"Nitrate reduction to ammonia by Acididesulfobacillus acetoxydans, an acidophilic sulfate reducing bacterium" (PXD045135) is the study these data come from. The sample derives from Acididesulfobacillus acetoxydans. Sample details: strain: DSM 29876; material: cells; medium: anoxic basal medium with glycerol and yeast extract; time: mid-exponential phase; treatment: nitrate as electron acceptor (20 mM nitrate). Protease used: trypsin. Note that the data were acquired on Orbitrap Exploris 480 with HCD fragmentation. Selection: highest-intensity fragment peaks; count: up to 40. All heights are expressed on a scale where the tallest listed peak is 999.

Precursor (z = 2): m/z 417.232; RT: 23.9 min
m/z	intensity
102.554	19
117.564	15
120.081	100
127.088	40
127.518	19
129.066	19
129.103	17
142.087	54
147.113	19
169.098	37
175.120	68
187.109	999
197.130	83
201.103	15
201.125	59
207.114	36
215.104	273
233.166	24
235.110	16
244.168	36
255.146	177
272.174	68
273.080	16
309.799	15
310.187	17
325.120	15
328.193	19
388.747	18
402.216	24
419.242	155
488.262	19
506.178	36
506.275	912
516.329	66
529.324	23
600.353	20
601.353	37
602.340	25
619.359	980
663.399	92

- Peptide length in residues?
  7 residues in total.

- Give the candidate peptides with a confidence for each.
  DVISFPR, firm

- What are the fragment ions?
  y1 +R = 175.120, y2 +P = 272.174, y3 +F = 419.242, y4 +S = 506.275, y5 +I = 619.359, y5 2+ = 310.187, b2 +DV = 215.104, b3 +I = 328.193, y2-NH3 = 255.146, y3-NH3 = 402.216, y4-H2O = 488.262, y5-H2O = 601.353, y5-NH3 = 602.340, a2 = 187.109, int IS = 201.125, int SF-CO = 207.114, int SF = 235.110, imm F = 120.081

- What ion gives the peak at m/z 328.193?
  m/z 328.193 is identified as b3, representing the first 3 residues (DVI), charge 1+.